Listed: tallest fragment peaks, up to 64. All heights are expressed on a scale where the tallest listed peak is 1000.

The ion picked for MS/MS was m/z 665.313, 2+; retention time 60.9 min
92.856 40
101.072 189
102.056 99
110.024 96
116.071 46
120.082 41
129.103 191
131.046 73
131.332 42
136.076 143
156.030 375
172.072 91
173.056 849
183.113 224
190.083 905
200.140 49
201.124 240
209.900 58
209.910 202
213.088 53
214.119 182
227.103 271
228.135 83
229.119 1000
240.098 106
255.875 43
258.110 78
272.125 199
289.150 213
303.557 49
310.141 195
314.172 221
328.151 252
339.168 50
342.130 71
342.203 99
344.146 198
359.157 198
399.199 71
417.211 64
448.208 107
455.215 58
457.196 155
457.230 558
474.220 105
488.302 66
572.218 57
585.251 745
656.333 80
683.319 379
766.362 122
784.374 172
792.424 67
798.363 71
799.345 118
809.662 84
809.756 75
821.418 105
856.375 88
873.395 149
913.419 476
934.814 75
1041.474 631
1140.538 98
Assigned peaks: immonium Q 101.072; immonium E 102.056; y2-H2O 172.072; y2-NH3 173.056; y2 190.083; internal-QV-CO 200.140; a2 201.124; internal-DP 213.088; internal-VN 214.119; internal-PE 227.103; internal-QV 228.135; b2 229.119; internal-EQ-H2O 240.098; internal-EQ 258.110; y3-NH3 272.125; y3 289.150; internal-PET-H2O 310.141; internal-PET 328.151; internal-DPE 342.130; b3 342.203; internal-DLD 344.146; internal-TEQ 359.157; y4-H2O 399.199; y4 417.211; internal-LDPE 455.215; internal-PETE 457.196; b4 457.230; internal-PETEQ 585.251; b6 683.319; b7-H2O 766.362; b7 784.374; y8-NH3 856.375; y8 873.395; b8 913.419; b9 1041.474; b10 1140.538
Putative IDs:
- IDLDPETEQVNG [0.99]
Elemental formula: C55H88N14O24; Calculated mass: 1328.6096 Da; Explained intensity: 76%; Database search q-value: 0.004; From protein: C-1-tetrahydrofolate synthase, cytoplasmic (MTHFD1, P11586); Protein's organism: Homo sapiens; Observed mass: 1328.611 Da; Residues whose order the peaks leave open: I1-D2, P5-E6, N11-G12

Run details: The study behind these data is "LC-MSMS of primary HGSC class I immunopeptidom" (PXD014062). Biological source: Homo sapiens. Recorded for this sample: material: ovarian tumor tissue; clinical group: high-grade serous ovarian carcinoma; extract: MHC class I immunoprecipitated peptides (W6/32). Digestion enzyme: none used. Spectra from Q Exactive HF.